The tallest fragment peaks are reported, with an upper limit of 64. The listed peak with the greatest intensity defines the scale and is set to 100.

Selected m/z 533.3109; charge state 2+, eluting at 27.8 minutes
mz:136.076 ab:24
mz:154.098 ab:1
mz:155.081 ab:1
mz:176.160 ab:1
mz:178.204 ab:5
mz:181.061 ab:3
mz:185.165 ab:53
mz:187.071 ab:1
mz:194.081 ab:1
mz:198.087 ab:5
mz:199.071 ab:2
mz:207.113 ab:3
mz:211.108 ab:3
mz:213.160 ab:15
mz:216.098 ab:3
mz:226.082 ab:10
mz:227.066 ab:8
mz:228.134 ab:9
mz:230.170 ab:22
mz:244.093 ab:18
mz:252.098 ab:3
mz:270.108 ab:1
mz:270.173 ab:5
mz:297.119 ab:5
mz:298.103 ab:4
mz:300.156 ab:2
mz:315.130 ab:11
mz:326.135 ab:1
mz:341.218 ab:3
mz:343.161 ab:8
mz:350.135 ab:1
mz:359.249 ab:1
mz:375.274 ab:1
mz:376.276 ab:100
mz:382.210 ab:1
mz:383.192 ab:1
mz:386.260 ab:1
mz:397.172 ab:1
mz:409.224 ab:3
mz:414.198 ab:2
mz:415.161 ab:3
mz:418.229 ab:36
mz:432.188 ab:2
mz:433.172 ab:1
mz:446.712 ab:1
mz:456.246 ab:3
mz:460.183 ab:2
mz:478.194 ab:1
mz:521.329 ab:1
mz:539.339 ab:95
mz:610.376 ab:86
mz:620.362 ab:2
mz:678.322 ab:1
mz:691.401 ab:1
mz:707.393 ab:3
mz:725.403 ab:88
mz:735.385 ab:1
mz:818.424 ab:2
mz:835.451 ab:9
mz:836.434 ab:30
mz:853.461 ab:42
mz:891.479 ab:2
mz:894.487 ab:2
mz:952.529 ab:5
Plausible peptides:
* IVQDAYK(+229.16) 0.99
Mods: a TMT 6/10/11-plex tag on K7 | Formula: C46[13C]4H81N10[15N]O14 | Mass error: +0.3 ppm | Explained intensity: 88% | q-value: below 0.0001 | Taxon: Mus musculus | Order not fixed by the main ion series: none
Fragment matches:
mz:136.076 ab:24 "imm. Y"
mz:154.098 ab:1 "?"
mz:155.081 ab:1 "?"
mz:176.160 ab:1 "?"
mz:178.204 ab:5 "?"
mz:181.061 ab:3 "?"
mz:185.165 ab:53 "a(2)+"
mz:187.071 ab:1 "int DA"
mz:194.081 ab:1 "?"
mz:198.087 ab:5 "?"
mz:199.071 ab:2 "?"
mz:207.113 ab:3 "?"
mz:211.108 ab:3 "?"
mz:213.160 ab:15 "b(2)+"
mz:216.098 ab:3 "int QD-CO"
mz:226.082 ab:10 "?"
mz:227.066 ab:8 "?"
mz:228.134 ab:9 "int VQ"
mz:230.170 ab:22 "whole tag"
mz:244.093 ab:18 "int QD"
mz:252.098 ab:3 "?"
mz:270.108 ab:1 "?"
mz:270.173 ab:5 "?"
mz:297.119 ab:5 "?"
mz:298.103 ab:4 "?"
mz:300.156 ab:2 "?"
mz:315.130 ab:11 "int QDA"
mz:326.135 ab:1 "?"
mz:341.218 ab:3 "b(3)+"
mz:343.161 ab:8 "int VQD"
mz:350.135 ab:1 "int DAY"
mz:359.249 ab:1 "y(1)-NH3+"
mz:375.274 ab:1 "?"
mz:376.276 ab:100 "y(1)+"
mz:382.210 ab:1 "?"
mz:383.192 ab:1 "?"
mz:386.260 ab:1 "?"
mz:397.172 ab:1 "?"
mz:409.224 ab:3 "?"
mz:414.198 ab:2 "int VQDA"
mz:415.161 ab:3 "?"
mz:418.229 ab:36 "y(5)-H2O++"
mz:432.188 ab:2 "?"
mz:433.172 ab:1 "?"
mz:446.712 ab:1 "?"
mz:456.246 ab:3 "b(4)+"
mz:460.183 ab:2 "?"
mz:478.194 ab:1 "int QDAY"
mz:521.329 ab:1 "y(2)-H2O+"
mz:539.339 ab:95 "y(2)+"
mz:610.376 ab:86 "y(3)+"
mz:620.362 ab:2 "?"
mz:678.322 ab:1 "?"
mz:691.401 ab:1 "?"
mz:707.393 ab:3 "y(4)-H2O+"
mz:725.403 ab:88 "y(4)+"
mz:735.385 ab:1 "?"
mz:818.424 ab:2 "?"
mz:835.451 ab:9 "y(5)-H2O+"
mz:836.434 ab:30 "y(5)-NH3+"
mz:853.461 ab:42 "y(5)+"
mz:891.479 ab:2 "?"
mz:894.487 ab:2 "?"
mz:952.529 ab:5 "y(6)+"

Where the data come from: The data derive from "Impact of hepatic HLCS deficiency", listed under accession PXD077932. Biological source: Mus musculus. Digestion was done with trypsin. Acquisition: HCD on Orbitrap Fusion Lumos.